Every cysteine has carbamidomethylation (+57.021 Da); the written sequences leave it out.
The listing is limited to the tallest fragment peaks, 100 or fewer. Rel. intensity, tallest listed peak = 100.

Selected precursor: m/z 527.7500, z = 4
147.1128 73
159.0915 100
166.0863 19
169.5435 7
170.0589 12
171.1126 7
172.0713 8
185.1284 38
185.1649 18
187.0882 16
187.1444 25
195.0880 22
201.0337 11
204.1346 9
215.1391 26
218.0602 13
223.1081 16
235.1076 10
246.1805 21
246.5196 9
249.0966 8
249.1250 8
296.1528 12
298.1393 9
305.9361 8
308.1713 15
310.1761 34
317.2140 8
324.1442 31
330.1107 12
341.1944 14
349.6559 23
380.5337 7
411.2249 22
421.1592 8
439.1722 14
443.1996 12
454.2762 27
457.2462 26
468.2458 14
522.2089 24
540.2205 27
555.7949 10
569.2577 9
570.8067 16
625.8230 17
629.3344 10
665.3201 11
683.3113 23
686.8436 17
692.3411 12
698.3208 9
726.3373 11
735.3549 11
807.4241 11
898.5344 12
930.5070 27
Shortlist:
  HWDTWNEGKFNHVFYK (confident)
PTMs: none
Theoretical neutral mass: 2106.9700 Da
Precursor mass error: +0.4 ppm
Backbone bonds with an ion: 8 of 15
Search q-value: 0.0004
Stretches of unproven order: H1-W2, W5-E7, G8-F10, N11-V13
Ions assigned:
- 159.0915: Imm-W
- 147.1128: y1
- 310.1761: y2
- 324.1442: b2
- 540.2205: b4
- 457.2462: y3
- 522.2089: b4-H2O
- 625.8230: y10-H2O++
- 439.1722: b3
- 296.1528: a2
- 807.4241: y6
- 421.1592: b3-H2O
- 380.5337: y9+++

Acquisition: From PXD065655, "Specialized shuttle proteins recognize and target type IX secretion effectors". The sample was obtained from Flavobacterium johnsoniae. Conditions of this sample: strain: CJ1827 (streptomycin-resistant derivative of ATCC 17061); material: cell lysate; medium: Casitone Yeast Extract (CYE); extract: anti-GFP co-immunoprecipitation after DSSO cross-linking. Proteolysis was carried out with trypsin. Spectrometer: Q Exactive Plus. Fragment m/z values are singly charged equivalents where a charge could be assigned, and as recorded otherwise.